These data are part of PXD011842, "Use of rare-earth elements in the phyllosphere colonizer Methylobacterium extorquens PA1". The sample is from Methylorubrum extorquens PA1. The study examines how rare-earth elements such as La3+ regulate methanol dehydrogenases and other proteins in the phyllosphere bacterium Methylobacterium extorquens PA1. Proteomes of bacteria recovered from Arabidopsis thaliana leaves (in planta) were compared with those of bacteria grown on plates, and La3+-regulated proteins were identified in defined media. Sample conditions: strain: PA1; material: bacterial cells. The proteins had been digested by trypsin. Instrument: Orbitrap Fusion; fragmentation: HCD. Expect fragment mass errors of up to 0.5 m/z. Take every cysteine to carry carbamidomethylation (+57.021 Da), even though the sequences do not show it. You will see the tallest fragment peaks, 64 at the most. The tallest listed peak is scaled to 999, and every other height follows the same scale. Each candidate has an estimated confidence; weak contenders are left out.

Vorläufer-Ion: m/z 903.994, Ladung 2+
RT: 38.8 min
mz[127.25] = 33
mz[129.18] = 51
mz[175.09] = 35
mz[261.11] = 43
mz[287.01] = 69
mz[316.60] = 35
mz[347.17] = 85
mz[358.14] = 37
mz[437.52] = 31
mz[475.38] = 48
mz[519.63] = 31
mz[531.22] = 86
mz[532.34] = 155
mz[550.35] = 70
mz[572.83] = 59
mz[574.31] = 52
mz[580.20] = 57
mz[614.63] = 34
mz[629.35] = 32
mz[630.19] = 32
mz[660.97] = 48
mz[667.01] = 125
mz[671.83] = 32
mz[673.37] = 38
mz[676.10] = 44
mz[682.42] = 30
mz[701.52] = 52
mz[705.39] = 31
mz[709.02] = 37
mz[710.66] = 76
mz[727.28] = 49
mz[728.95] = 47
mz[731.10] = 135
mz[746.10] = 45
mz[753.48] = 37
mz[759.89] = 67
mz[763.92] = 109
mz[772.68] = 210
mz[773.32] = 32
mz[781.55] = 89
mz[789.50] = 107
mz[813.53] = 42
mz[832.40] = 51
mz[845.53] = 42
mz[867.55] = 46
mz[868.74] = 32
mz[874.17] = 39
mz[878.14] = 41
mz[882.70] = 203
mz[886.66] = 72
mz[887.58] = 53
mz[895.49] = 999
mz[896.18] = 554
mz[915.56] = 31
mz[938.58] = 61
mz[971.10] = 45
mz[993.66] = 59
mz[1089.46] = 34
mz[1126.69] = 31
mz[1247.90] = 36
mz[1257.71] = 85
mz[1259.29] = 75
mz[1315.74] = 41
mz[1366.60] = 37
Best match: [+43.0058]-RVNHPSEVVTIGQTVK
Est. probability: 0.30
Observed mass: 1805.973 Da
Peaks accounted for:
129.18  y1-18
347.17  y3
475.38  y4
531.22  b9^2
532.34  y5
550.35  b4
630.19  b5-17
667.01  b12^2
731.10  b13^2
772.68  b14-18^2
781.55  b14^2
895.49  prec-18^2
1257.71  y12
1315.74  b12-17